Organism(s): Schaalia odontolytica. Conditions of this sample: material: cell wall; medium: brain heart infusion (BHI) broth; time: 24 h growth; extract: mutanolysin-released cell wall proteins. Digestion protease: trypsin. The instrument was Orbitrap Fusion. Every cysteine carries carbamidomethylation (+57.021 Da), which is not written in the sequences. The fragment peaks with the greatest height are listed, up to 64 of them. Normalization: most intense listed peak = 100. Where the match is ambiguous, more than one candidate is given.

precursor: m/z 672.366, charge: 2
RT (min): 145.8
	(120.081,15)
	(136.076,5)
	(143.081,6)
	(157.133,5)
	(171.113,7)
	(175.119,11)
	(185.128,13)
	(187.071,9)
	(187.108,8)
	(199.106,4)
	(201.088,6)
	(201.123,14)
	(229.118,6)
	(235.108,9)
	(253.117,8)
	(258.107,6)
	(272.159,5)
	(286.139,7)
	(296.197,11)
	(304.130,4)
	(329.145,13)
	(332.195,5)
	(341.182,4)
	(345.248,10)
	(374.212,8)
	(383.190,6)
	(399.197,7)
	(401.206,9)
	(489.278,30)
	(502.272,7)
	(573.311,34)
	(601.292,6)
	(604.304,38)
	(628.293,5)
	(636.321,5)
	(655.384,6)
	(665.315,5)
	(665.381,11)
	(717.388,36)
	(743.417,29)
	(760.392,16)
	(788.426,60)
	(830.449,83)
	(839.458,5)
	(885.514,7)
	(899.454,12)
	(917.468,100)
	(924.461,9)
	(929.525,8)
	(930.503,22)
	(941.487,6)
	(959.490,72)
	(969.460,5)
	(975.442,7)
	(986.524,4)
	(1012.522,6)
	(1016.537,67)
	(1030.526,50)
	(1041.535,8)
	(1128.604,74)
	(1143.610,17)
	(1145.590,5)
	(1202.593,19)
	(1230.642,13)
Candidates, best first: {"ISLAESAVAQAQR": "99%"}
Monoisotopic mass: 1342.7205 Da | Share of listed intensity explained: 34% | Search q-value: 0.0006 | Protein: TPM domain-containing protein (APY09_01230, A0A0V8RY64) | Cleavage: one end was not made by the enzyme | Residues the ladder does not order: A7-V8, A11-Q12
Peak annotations:
175.119 → y1
374.212 → y3
502.272 → y4
573.311 → y5
743.417 → y7
830.449 → y8
959.490 → y9
1030.526 → y10
1143.610 → y11
1230.642 → y12
201.123 → b2
941.487 → y9-H2O
1012.522 → y10-H2O
296.197 → b3-H2O
272.159 → internal-SLA
399.197 → internal-AQAQ